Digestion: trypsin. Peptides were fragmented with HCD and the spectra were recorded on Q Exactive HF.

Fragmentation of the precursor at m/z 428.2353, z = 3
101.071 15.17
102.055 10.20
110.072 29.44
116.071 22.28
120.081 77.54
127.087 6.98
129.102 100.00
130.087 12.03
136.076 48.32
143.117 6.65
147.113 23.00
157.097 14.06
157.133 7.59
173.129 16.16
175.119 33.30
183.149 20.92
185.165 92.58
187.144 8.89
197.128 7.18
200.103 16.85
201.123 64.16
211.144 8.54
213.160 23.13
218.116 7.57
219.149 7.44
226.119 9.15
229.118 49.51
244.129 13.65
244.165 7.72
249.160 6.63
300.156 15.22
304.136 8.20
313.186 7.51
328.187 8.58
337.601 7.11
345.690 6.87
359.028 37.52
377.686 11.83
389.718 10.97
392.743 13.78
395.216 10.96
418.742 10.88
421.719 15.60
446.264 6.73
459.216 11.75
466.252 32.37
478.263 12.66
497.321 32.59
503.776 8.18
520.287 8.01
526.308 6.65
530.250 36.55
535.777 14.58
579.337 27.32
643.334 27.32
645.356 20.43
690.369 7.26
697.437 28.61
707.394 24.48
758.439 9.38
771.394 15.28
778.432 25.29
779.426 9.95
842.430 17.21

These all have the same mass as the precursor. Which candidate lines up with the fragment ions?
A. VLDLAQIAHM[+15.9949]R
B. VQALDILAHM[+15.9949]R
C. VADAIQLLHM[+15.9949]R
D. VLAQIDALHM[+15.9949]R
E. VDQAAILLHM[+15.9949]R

Candidate A, VLDLAQIAHM[+15.9949]R.

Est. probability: 99%
Assignments: immonium Q at 101.07 | immonium H at 110.07 | y1 at 175.12 | a2 at 185.17 | b2 at 213.16 | DLA internal at 300.16 | LAQ internal at 313.19 | b3 at 328.19 | y6-NH3(2+) at 377.69 | y7-CH4SO(2+) at 389.72 | y10(3+) at 395.22 | y7(2+) at 421.72 | y8-CH4SO(2+) at 446.26 | y3 at 459.22 | y4-CH4SO at 466.25 | y8(2+) at 478.26 | y9-CH4SO(2+) at 503.78 | y4 at 530.25 | y9(2+) at 535.78 | y5-CH4SO at 579.34 | y5 at 643.33 | y6-CH4SO at 707.39 | y6 at 771.39 | y7-CH4SO at 778.43 | y7 at 842.43